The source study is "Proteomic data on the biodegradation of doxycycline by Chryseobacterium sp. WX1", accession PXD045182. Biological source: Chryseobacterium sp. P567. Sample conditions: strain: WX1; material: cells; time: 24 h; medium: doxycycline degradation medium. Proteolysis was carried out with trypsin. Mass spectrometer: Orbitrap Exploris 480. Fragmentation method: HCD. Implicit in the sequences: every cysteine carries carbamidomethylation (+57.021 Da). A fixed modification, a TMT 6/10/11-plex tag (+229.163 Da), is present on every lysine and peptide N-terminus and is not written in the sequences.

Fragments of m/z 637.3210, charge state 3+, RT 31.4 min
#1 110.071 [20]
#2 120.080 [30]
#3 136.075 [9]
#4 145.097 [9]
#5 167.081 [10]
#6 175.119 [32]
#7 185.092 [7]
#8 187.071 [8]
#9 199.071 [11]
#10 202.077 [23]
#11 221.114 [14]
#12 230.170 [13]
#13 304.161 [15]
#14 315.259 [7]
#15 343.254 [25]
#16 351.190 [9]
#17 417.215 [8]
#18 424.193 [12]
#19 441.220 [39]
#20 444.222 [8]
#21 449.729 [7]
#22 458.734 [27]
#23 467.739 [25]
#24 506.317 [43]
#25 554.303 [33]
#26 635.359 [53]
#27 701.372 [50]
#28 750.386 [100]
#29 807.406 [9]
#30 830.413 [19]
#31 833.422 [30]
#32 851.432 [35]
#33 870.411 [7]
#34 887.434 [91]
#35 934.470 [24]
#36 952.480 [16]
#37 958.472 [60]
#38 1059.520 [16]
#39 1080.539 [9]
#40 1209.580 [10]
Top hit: LYEDTTAGEFLHER (prob. 99%)
Modified residues: only the fixed ones
Molecular formula: C82[13C]4H129N20[15N]O28
Explained intensity: 86%
Bond coverage: 13 of 13
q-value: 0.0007
Stretches of unproven order: none
Fragment matches: 175.119 -> y1+, 304.161 -> y2+, 441.220 -> y3+, 221.114 -> y3++, 554.303 -> y4+, 701.372 -> y5+, 351.190 -> y5++, 830.413 -> y6+, 887.434 -> y7+, 444.222 -> y7++, 958.472 -> y8+, 1059.520 -> y9+, 343.254 -> b1+, 506.317 -> b2+, 635.359 -> b3+, 750.386 -> b4+, 851.432 -> b5+, 952.480 -> b6+, 1080.539 -> b8+, 1209.580 -> b9+, 424.193 -> y3-NH3+, 870.411 -> y7-NH3+, 833.422 -> b5-H2O+, 934.470 -> b6-H2O+, 315.259 -> a1+, 187.071 -> GE internal, 110.071 -> imm. H, 120.080 -> imm. F, 136.075 -> imm. Y, 230.170 -> whole tag